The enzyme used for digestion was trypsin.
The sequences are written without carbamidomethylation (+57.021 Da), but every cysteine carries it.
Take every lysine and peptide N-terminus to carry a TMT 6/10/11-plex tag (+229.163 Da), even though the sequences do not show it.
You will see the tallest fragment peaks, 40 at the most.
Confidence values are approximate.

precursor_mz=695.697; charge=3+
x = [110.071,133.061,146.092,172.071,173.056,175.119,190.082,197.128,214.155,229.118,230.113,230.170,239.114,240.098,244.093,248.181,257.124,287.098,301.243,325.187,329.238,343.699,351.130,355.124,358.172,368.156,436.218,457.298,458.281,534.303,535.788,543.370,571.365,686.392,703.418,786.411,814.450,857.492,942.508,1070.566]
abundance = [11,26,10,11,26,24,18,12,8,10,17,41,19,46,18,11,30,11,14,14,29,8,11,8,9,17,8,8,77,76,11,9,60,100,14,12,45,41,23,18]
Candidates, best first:
1. VEIDQQQLTQQQLNGN [99%]
Modified residues: only the fixed ones
Chemical formula: C84[13C]4H146N25[15N]O32
Intensity explained: 62%
Species: Homo sapiens
Measured neutral mass: 2084.069 Da
Order not shown by the fragments: L8-N14
Fragment matches: y1 = 133.061; y2-H2O = 172.071; y2-NH3 = 173.056; y2 = 190.082; internal ID = 229.118; internal TQ = 230.113; whole tag = 230.170; internal DQ = 244.093; internal QQ = 257.124; y3-NH3 = 287.098; a1 = 301.243; b1 = 329.238; internal TQQ = 358.172; b2 = 458.281; a3 = 543.370; b3 = 571.365; b4 = 686.392; b5 = 814.450; b6 = 942.508; b7 = 1070.566